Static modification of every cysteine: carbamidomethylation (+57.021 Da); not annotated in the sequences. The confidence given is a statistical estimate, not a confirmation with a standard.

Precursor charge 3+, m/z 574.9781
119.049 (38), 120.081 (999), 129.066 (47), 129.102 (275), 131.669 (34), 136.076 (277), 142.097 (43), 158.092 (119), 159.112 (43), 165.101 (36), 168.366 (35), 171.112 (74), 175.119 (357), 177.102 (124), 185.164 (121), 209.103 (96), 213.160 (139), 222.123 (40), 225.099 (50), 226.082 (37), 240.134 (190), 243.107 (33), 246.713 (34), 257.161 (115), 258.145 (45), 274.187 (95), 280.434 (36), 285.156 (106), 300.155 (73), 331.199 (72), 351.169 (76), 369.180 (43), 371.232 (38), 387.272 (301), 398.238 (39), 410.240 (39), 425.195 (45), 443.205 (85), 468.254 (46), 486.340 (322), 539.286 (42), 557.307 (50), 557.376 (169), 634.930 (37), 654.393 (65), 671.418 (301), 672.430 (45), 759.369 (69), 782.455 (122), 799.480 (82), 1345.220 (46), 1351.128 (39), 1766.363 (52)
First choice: EKLGEYGFQNAVLVR
Confidence in the match: firm, 99%
Modified residues: none
Formula: C78H123N21O23
Backbone bonds with an ion: 9 of 14
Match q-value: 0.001
From protein: Albumin (Alb, P02770)
Location: 420-434
Precursor neutral mass: 1721.912 Da
Order not shown by the fragments: E1-K2, G4-F8
Peaks accounted for: y1 175.119, y2 274.187, y3 387.272, y4 486.340, y5 557.376, y6 671.418, y7 799.480, b2 258.145, b3 371.232, y1-NH3 158.092, y2-NH3 257.161, y6-NH3 654.393, y7-NH3 782.455, b2-H2O 240.134, b4-H2O 410.240, b5-H2O 539.286, b7-H2O 759.369, int LG 171.112, int VL-CO 185.164, int VL 213.160, int QN 243.107, int NAV 285.156, int LGE 300.155, int NAVL 398.238, imm. F 120.081, imm. Y 136.076

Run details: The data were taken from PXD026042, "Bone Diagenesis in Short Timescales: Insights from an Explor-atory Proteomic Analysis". Sample origin: Rattus rattus. Experimental condition: material: limb bone; extract: acid-insoluble guanidine hydrochloride extract. Proteolysis was carried out with trypsin. Instrument: Q Exactive HF.